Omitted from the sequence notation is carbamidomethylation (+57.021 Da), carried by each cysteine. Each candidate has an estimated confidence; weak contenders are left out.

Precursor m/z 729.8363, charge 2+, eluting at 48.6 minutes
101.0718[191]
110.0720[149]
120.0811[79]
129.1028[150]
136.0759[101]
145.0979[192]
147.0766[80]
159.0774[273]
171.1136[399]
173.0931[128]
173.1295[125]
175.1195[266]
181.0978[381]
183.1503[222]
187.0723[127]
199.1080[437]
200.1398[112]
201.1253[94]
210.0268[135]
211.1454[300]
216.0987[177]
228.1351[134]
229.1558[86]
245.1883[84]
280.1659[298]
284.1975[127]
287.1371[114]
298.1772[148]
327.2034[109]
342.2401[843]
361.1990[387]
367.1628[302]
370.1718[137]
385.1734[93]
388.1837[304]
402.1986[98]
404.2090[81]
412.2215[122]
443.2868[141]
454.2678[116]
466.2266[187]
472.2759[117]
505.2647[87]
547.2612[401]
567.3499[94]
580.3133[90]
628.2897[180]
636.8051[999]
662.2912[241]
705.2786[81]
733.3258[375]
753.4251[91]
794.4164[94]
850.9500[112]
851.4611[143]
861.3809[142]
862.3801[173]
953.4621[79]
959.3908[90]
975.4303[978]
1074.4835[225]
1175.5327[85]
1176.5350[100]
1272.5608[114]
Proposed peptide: DAPTVNQADGEWR
Probability: 0.99
Modified residues: none | Formula: C61H91N19O23 | Precursor error: +3.1 ppm | Neutral mass: 1457.658 Da
Interpreted peaks:
y(11)^2+ 636.8051
y(8) 975.4303
internal PT 199.1080
y(4) 547.2612
internal PT-28 171.1136
y(2) 361.1990
internal PT-18 181.0978
y(6) 733.3258
y(6)^2+ 367.1628
internal PTV-18 280.1659
a(2) 159.0774
y(1) 175.1195
y(5) 662.2912
y(9) 1074.4835
Q immonium 101.0718
b(5)-18 466.2266
y(11)-17^2+ 628.2897
internal PTV 298.1772
y(7) 861.3809
b(2) 187.0723
internal TV-28 173.1295
internal PTVN 412.2215
y(10) iso1 1176.5350
internal TV 201.1253
b(4) 385.1734
y(10) 1175.5327

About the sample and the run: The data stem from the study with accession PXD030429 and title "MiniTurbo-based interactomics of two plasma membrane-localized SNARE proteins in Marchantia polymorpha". organism=Marchantia polymorpha. Streptavidin or Myc-Trap pulldown, on-bead trypsin digestion, stage-tip desalting; nanoLC C18 (EASY-nLC) coupled to Q Exactive (Plus), DDA Top10/Top15 HCD. Protease for the digest: trypsin. Setup: Q Exactive, HCD.